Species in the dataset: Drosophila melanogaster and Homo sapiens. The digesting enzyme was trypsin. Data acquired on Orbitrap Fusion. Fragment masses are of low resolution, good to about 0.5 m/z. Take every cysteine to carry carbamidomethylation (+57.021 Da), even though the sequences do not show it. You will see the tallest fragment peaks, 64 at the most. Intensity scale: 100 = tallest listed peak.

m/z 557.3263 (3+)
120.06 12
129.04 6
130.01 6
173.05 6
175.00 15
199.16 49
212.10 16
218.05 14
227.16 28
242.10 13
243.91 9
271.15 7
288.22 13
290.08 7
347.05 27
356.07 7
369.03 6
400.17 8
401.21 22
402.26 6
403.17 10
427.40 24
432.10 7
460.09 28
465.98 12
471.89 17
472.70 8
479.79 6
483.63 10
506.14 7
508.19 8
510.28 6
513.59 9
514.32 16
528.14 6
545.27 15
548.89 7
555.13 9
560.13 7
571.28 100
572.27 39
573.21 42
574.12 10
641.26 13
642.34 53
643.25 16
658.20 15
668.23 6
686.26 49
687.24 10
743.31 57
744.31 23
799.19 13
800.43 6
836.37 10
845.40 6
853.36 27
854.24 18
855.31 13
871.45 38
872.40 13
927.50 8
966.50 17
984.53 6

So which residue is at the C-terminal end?
R (arginine).

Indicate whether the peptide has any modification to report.
None.

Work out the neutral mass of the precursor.
Using (m/z − 1.00728) × 3, the mass is 1668.957 Da.

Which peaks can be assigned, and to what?
571.28 = y5; 743.31 = y7; 642.34 = y6; 199.16 = a2; 686.26 = b6; 573.21 = b5; 572.27 = y5 13C; 871.45 = y8; 227.16 = b2; 744.31 = y7 13C; 401.21 = y3; 966.50 = y9-H2O; 643.25 = y6 13C; 514.32 = y4; 175.00 = y1; 288.22 = y2; 872.40 = y8 13C; 574.12 = b5 13C; 687.24 = b6 13C; 555.13 = b5-H2O; 927.50 = b8; 400.17 = b7++; 271.15 = y2-NH3; 668.23 = b6-H2O; 402.26 = y3 13C; 984.53 = y9

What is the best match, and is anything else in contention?
ILGCELIQTAGILLR - 99%

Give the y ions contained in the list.
y1, y2, y3, y4, y5, y6, y7, y8 and y9.

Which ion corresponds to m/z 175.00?
The ion y1 accounts for m/z 175.00: the last residue (R), charge 1+.

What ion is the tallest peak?
m/z 571.28 = y5; the last 5 residues (GILLR), charge 1+.

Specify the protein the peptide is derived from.
LD24704p (Dmel\CG16903, Q9W526, Drosophila melanogaster), residues 116 to 130 (shared; other genes: 1).